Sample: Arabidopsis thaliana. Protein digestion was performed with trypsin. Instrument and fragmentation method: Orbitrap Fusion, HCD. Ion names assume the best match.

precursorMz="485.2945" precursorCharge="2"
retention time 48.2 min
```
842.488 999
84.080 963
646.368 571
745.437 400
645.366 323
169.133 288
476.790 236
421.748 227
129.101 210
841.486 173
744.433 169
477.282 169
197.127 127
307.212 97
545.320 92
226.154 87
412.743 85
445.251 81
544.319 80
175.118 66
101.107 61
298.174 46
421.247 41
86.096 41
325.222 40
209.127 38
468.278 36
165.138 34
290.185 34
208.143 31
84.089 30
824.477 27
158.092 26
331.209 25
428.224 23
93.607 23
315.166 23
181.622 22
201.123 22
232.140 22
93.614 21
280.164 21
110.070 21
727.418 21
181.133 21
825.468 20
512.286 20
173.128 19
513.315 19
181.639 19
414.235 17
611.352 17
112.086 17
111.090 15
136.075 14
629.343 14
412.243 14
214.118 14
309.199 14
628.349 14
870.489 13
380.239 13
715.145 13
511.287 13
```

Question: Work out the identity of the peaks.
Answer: 84.080 [imm. K-NH3]; 101.107 [a1]; 112.086 [imm. R-NH3]; 158.092 [y1-NH3]; 175.118 [y1]; 208.143 [b2-H2O]; 209.127 [b2-NH3]; 226.154 [b2]; 232.140 [y2]; 280.164 [internal-PVT-H2O]; 298.174 [internal-PVT]; 307.212 [b3-H2O]; 315.166 [internal-TVN]; 325.222 [b3]; 331.209 [y3]; 412.243 [y8-H2O^2]; 414.235 [internal-VTVN]; 421.247 [y8^2]; 428.224 [y4-NH3]; 445.251 [y4]; 511.287 [internal-PVTVN]; 544.319 [y5]; 645.366 [y6]; 744.433 [y7]; 841.486 [y8]

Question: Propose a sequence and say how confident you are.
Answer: KPVTVNVGR 0.99